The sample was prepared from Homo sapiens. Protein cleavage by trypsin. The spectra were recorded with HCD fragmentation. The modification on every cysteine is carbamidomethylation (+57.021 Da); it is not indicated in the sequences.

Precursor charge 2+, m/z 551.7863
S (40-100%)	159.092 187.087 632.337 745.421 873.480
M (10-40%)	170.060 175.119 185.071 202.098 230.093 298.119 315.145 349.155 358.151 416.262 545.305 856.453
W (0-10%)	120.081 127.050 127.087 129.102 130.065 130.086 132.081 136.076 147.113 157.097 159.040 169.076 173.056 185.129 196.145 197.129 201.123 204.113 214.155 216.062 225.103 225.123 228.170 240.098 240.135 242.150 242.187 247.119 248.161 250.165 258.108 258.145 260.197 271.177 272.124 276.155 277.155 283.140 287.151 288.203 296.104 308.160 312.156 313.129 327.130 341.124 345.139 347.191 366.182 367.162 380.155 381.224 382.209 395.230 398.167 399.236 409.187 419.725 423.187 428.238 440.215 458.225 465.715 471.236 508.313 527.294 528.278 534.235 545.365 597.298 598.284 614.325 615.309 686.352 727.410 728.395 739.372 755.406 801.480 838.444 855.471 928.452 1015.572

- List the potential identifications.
  [Carbamyl]-WQLSEQLR
Assignment confidence: firm

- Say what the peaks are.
  159.092 (imm. W) | 175.119 (y1) | 201.123 (internal LS) | 202.098 (a1) | 214.155 (internal QL-CO) | 230.093 (b1) | 240.098 (internal EQ-H2O) | 242.150 (internal QL) | 258.108 (internal EQ) | 271.177 (y2-NH3) | 288.203 (y2) | 308.160 (y5-NH3(2+)) | 327.130 (internal SEQ-H2O) | 341.124 (b2-NH3) | 345.139 (internal SEQ) | 358.151 (b2) | 399.236 (y3-NH3) | 416.262 (y3) | 428.238 (y7-H2O(2+)) | 458.225 (internal QLSE) | 471.236 (b3) | 527.294 (y4-H2O) | 528.278 (y4-NH3) | 545.305 (y4) | 614.325 (y5-H2O) | 615.309 (y5-NH3) | 632.337 (y5) | 727.410 (y6-H2O) | 728.395 (y6-NH3) | 745.421 (y6) | 855.471 (y7-H2O) | 856.453 (y7-NH3) | 873.480 (y7) | 928.452 (b7)

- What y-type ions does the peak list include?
  y1, y2, y3, y4, y5, y6 and y7.

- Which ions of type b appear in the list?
  b1, b2, b3 and b7.